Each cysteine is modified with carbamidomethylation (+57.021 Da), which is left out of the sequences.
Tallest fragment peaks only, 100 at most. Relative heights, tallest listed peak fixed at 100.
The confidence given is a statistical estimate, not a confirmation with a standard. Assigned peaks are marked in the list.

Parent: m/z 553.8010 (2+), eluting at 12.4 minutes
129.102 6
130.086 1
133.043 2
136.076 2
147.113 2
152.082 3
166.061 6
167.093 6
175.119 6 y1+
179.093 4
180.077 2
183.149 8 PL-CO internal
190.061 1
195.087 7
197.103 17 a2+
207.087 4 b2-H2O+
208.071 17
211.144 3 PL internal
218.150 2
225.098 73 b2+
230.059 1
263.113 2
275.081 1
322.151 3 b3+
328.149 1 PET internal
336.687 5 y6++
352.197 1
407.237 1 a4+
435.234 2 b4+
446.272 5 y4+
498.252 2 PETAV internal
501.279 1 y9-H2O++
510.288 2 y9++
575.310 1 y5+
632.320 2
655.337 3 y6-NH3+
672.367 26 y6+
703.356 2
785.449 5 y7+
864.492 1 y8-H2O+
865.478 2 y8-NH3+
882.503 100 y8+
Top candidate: SHPLPETAVR
ID confidence: confident, 99%
Also possible: none found
Error: -0.5 ppm
Matched intensity: 80%
Backbone bonds with an ion: 7 of 9
From protein: Pre-mRNA-splicing factor SYF1 (XAB2, Q9HCS7)
Location: 158-167
Species: Homo sapiens
Stretches of unproven order: T7-V9

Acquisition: Biological source: Homo sapiens. Protein cleavage by trypsin. Spectra were acquired by HCD fragmentation; the instrument was Orbitrap Exploris 480.